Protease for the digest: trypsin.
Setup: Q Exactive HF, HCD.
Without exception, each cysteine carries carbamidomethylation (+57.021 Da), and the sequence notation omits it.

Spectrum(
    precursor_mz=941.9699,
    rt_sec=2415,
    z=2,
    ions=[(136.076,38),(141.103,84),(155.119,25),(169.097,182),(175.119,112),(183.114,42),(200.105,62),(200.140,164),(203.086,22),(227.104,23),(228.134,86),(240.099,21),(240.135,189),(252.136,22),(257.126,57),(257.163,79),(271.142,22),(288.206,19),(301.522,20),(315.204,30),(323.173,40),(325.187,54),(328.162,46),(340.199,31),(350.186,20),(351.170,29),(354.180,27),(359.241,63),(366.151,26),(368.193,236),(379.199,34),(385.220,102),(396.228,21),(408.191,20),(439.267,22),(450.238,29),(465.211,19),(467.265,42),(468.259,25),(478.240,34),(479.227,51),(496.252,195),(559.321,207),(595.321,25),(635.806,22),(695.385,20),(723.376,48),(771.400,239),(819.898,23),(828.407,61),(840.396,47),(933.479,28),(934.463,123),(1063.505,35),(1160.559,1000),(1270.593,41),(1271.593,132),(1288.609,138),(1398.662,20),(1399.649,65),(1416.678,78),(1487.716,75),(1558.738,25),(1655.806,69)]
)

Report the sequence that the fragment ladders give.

Taking the precursor at m/z 941.9699 with its charge of 2+, we get a neutral mass of 1881.925 Da.

y ions, from the C-terminus, starting at water plus a proton (19.018):
y1 175.119: +156.101 = R
y2 288.206: +113.087 = L/I
y3 359.241: +71.035 = A
y5 559.321: +200.080 = possibly A + E (order not shown)
y7 771.400: +212.079 = possibly D + P (order not shown)
y8 934.463: +163.063 = Y
y9 1063.505: +129.042 = E
y10 1160.559: +97.054 = P
y11 1288.609: +128.050 = Q
y12 1416.678: +128.069 = Q
y13 1487.716: +71.038 = A
y15 1655.806: +168.090 = possibly A + P (order not shown)
From the last y ion up to MH+: 227.13 = possibly A + R, or L/I + N, or Q + V (order not shown)

b series, read from the N-terminus, starting from a proton (1.007):
b2 228.134: +227.127 = possibly A + R, or L/I + N, or Q + V (order not shown)
b3 325.187: +97.053 = P
b4 396.228: +71.041 = A
b5 467.265: +71.037 = A
b6 595.321: +128.056 = Q
b7 723.376: +128.055 = Q

Reading, N- to C-terminus: <227.127>PAAQQPEY<212.079><200.080>ALR (unresolved stretches are given as masses). Read L as L or I.

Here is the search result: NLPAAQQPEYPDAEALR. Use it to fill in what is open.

227.127 = NL (calculated 227.127)
212.079 = PD (calculated 212.080)
200.080 = AE (calculated 200.080)
The whole peptide comes to 1881.922 Da, against 1881.925 measured.

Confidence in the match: very strong
Annotation: 136.08 immonium Y, 141.10 int PA-CO, 169.10 int PA, 175.12 y1, 200.11 int AQ, 200.14 a2, 227.10 int PE, 228.13 b2, 240.14 int PAA, 257.13 int QQ, 271.14 int AAQ, 288.21 y2, 325.19 b3, 328.16 int AQQ, 354.18 int QQP, 359.24 y3, 368.19 int PAAQ, 379.20 b4-NH3, 396.23 b4, 439.27 a5, 450.24 b5-NH3, 467.27 b5, 496.25 int PAAQQ, 559.32 y5, 595.32 b6, 635.81 y11-H2O²⁺, 695.39 a7, 723.38 b7, 771.40 y7, 819.90 y15-NH3²⁺, 828.41 y15²⁺, 934.46 y8, 1063.51 y9, 1160.56 y10, 1271.59 y11-NH3, 1288.61 y11, 1398.66 y12-H2O, 1399.65 y12-NH3, 1416.68 y12, 1487.72 y13, 1655.81 y15